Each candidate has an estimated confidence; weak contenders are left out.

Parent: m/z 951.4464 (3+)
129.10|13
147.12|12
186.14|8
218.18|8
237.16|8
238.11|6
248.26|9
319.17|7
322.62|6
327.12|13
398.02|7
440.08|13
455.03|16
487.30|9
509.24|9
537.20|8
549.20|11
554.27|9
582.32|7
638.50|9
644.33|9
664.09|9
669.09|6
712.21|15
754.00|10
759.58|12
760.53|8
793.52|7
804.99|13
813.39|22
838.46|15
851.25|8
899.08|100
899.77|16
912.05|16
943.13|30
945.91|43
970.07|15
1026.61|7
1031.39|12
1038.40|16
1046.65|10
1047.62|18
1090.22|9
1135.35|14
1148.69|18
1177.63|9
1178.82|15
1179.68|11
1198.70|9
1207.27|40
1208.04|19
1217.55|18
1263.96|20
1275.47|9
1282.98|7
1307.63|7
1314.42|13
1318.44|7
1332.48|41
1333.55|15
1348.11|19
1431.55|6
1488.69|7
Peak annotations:
  899.08 y27+++
  1207.27 y24++
  1263.96 y25++
  1348.11 y27++
  1047.62 b22++
  912.05 y18++
  1038.40 y20++ or b22-H2O++
  1178.82 y23++
  838.46 b18++
  1135.35 y22++
  327.12 b4
  440.08 b5
  129.10 y1-H2O
  147.12 y1
  759.58 y7
  1046.65 y10
  754.00 y14++
  644.33 y6
  1177.63 y11
  218.18 y2
  1282.98 b26++
  1318.44 b27++
  1488.69 y14-H2O
  322.62 y6++
Candidate: ASPALGSGHHDGSGDSLEMSSLDRAQAAK [firm]
Modified residues: none
Precursor error: +0.7 ppm
Share of listed intensity explained: 44%
Bond coverage: 14 of 28
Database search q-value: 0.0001

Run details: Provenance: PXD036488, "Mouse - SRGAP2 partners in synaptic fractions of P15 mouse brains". Material from Mus musculus was analysed. Conditions of this sample: strain: Swiss; material: brain synaptic membrane fraction; time: postnatal day 15; extract: co-immunoprecipitation, on-bead tryptic digest. Enzyme: trypsin. Run on Orbitrap Fusion, fragmented with HCD. MS2 resolution: low (0.5 m/z tolerance).